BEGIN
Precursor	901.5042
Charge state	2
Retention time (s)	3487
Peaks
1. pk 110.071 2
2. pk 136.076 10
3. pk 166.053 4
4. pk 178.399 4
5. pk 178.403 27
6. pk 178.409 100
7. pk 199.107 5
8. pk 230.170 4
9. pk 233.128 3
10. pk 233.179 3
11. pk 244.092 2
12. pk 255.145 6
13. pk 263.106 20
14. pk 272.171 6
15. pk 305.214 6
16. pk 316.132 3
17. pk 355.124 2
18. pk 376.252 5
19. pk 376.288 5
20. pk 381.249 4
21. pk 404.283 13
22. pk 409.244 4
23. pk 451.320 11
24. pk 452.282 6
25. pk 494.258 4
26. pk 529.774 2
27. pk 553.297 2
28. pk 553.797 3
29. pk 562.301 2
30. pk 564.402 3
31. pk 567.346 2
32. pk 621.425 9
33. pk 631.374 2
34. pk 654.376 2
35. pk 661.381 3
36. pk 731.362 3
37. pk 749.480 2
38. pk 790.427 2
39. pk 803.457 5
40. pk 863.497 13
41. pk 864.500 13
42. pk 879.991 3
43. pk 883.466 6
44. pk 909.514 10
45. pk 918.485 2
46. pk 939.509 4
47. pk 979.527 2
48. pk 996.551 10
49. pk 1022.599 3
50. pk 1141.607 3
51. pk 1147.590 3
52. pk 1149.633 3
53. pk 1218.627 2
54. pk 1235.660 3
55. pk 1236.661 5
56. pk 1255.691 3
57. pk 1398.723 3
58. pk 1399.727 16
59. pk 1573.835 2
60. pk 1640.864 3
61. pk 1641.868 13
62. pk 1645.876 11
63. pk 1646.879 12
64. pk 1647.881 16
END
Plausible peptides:
1. [TMTpro]-VYSGLDTTLYIPR (99%)
Chemical formula: C77[13C]7H133N17[15N]2O24 | Calculated monoisotopic mass: 1800.9946 Da | Precursor mass error: -0.4 ppm | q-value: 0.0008 | Source protein: Usherin (USH2A, O75445) | Position in protein: 4973-4985
Annotated peaks: {"136.08": "Y immonium", "255.15": "y2-NH3", "272.17": "y2", "305.21": "tag ion", "376.29": "a1", "404.28": "b1", "567.35": "b2", "654.38": "b3", "863.50": "y7", "864.50": "y7+i", "939.51": "b6", "1141.61": "b8", "1218.63": "y11-NH3", "1235.66": "y11", "1236.66": "y11+i", "1398.72": "y12", "1399.73": "b10-H2O"}

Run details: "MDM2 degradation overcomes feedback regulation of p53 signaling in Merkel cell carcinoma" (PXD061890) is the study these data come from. The sample was taken from Homo sapiens. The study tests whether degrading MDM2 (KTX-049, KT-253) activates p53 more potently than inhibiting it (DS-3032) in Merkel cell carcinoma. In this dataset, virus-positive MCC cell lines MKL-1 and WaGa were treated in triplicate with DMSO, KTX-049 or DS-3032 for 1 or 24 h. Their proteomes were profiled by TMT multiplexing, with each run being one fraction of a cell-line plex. Cleavage enzyme: trypsin. These are HCD spectra acquired on Orbitrap Fusion Lumos.